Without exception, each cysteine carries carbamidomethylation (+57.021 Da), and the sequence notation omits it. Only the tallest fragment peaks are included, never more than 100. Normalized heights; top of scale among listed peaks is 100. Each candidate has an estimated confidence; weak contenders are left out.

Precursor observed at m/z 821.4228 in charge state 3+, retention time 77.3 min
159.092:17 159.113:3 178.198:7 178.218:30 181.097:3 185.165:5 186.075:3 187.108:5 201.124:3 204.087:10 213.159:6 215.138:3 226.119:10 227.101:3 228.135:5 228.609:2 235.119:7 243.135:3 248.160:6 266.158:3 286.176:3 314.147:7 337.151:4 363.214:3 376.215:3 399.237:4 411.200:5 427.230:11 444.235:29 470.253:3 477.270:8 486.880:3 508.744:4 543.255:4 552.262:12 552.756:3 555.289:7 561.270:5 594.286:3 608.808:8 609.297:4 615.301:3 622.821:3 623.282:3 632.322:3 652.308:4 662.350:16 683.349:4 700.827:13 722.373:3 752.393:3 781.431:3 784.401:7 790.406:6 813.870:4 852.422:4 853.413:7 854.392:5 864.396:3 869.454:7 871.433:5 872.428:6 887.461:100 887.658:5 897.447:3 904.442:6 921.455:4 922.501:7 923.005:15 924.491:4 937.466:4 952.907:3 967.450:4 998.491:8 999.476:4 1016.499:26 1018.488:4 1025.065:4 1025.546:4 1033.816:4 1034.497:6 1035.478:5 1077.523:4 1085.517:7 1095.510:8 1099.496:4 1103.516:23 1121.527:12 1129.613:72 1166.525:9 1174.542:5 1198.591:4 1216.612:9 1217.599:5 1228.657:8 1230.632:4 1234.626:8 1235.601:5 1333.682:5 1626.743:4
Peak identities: 248.160 is y(2) | 376.215 is y(3) | 477.270 is y(4) | 662.350 is y(6) | 790.406 is y(7) | 887.461 is y(8) | 444.235 is y(8)++ | 1016.499 is y(9) | 1228.657 is y(11) | 314.147 is b(4) | 427.230 is b(5) | 555.289 is b(6) | 683.349 is b(7) | 784.401 is b(8) | 871.433 is b(9) | 1034.497 is b(10) | 1121.527 is b(11) | 1234.626 is b(12) | 1333.682 is b(13) | 869.454 is y(8)-H2O | 998.491 is y(9)-H2O | 999.476 is y(9)-NH3 | 853.413 is b(9)-H2O | 854.392 is b(9)-NH3 | 1103.516 is b(11)-H2O | 1216.612 is b(12)-H2O | 1217.599 is b(12)-NH3 | 399.237 is a(5) | 185.165 is int. IV-CO | 201.124 is int. SI | 213.159 is int. IV | 215.138 is int. LE-CO | 226.119 is int. PQ | 243.135 is int. LE | 411.200 is int. PQGQ
Matches:
* AGGQIQQTSYSIVLEPQGQTQTK (99%)
PTMs: none; Share of listed intensity explained: 48%; Bond coverage: 17 of 22; Measured neutral mass: 2461.247 Da; Residues the ladder does not order: A1-Q4, G18-Q19, T22-K23

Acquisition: Source organism: Macaca mulatta. The digestion used trypsin. The spectra come from Orbitrap Fusion Lumos, and fragmentation was by HCD.